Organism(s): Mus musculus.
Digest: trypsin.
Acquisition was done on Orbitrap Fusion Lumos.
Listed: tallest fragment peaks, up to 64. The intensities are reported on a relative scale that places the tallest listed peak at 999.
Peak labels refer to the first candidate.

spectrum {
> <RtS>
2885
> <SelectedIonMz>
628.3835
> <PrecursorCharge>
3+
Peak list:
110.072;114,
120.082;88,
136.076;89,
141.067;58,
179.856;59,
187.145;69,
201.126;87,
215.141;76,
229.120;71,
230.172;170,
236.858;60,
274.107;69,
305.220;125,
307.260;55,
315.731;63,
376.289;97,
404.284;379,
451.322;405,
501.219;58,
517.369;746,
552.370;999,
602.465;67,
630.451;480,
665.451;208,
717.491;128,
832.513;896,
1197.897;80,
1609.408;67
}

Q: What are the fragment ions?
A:
451.322	y1 +K(tmtpro)
552.370	y2 +T
665.451	y3 +I
404.284	b1 +(tmtpro)-V
517.369	b2 +I
630.451	b3 +I
717.491	b4 +S
832.513	b5 +D
376.289	a1
187.145	TI-CO internal
201.126	IS internal
215.141	TI internal
229.120	DI internal
274.107	DGT internal

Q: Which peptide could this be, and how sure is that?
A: (tmtpro)-VIISDIDGTITK(tmtpro)
How sure: 99%
Close rivals: none